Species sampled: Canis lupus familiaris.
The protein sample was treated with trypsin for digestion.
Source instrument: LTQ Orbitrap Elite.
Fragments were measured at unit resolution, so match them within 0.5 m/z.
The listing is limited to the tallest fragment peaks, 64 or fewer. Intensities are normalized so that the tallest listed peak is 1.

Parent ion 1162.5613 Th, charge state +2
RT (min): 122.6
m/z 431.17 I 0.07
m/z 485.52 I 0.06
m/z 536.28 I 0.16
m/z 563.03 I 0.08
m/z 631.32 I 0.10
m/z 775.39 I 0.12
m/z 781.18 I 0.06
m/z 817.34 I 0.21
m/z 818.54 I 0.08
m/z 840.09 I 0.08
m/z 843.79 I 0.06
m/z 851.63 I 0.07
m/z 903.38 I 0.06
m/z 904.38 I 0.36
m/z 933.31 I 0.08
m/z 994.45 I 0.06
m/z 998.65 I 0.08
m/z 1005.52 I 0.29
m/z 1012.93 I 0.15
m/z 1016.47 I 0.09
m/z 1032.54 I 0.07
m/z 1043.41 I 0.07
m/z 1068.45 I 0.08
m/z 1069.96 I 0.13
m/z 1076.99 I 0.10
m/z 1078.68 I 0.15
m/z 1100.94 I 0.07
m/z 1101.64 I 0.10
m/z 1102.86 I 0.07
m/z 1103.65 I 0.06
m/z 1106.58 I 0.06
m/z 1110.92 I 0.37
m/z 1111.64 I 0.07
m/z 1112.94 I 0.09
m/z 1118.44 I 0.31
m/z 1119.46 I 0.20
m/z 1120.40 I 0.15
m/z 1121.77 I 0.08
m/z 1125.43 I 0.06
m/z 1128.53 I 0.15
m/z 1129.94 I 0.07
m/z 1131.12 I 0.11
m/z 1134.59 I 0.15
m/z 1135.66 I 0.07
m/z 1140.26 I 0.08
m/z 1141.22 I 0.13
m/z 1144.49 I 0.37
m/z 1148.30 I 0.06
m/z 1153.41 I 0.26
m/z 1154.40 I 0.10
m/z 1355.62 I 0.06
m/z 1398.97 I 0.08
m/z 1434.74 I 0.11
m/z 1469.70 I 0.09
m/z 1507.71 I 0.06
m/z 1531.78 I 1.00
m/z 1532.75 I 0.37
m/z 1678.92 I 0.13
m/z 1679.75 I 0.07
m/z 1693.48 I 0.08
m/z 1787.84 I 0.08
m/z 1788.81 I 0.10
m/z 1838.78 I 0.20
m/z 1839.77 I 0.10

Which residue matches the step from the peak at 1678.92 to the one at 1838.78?
Here the gap is 159.86, a match for cysteine (C) with carbamidomethylation with its residue mass of 160.03.

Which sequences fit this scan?
SVLSVC(cam)FPGC(cam)VLTSGEAEQQR, confident

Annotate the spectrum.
{"431.17": "y3", "631.32": "y5", "775.39": "b7-H2O", "817.34": "y7", "818.54": "y7 M+1", "840.09": "y15(2+)", "904.38": "y8", "1005.52": "y9", "1012.93": "y18(2+)", "1069.96": "y19(2+)", "1101.64": "y10-NH3", "1118.44": "y10", "1119.46": "y10 M+1", "1153.41": "parent-H2O(2+)", "1434.74": "y13", "1507.71": "b14", "1531.78": "y14", "1532.75": "y14 M+1", "1678.92": "y15", "1679.75": "y15 M+1", "1838.78": "y16", "1839.77": "y16 M+1"}